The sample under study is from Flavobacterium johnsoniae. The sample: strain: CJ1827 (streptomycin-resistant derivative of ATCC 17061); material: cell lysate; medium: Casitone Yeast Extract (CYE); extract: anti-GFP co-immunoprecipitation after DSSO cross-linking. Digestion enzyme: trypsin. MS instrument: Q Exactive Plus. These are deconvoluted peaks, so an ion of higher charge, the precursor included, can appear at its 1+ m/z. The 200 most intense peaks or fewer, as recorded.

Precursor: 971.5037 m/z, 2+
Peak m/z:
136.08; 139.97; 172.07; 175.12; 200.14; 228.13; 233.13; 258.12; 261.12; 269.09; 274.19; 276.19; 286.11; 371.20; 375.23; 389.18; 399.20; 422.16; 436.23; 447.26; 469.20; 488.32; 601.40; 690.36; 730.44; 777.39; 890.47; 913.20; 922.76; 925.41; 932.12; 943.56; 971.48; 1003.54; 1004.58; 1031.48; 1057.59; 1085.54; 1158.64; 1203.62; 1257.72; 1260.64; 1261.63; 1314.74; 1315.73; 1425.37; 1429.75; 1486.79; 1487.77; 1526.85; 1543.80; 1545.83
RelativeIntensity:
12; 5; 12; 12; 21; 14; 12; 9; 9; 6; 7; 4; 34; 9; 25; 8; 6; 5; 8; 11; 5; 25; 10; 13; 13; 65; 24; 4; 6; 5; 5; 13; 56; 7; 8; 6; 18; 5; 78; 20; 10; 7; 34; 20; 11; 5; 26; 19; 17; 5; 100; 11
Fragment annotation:
y1 +R	175.12
y2 +V	274.19
y3 +T	375.23
y4 +L	488.32
y5 +I	601.40
y6 +E	730.44
y8 +NV	943.56
y9 +N	1057.59
y10 +T	1158.64
y11 +V	1257.72
y12 +G	1314.74
y13 +D	1429.75
y14 +G	1486.79
y15 +G	1543.80
b2 +GN	172.07
b3 +N	286.11
b4 +L	399.20
b3-NH3	269.09
a3	258.12
a4	371.20
NL-CO internal	200.14
NL internal	228.13
Candidate peptides:
1) GNNLGGDGVTNNVEILTVR | confident
Explained intensity: 55%
Bond coverage: 16 of 18
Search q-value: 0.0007
From protein: Subtilase family protein (SAMN05444388_101751, A0A1M5H8U8)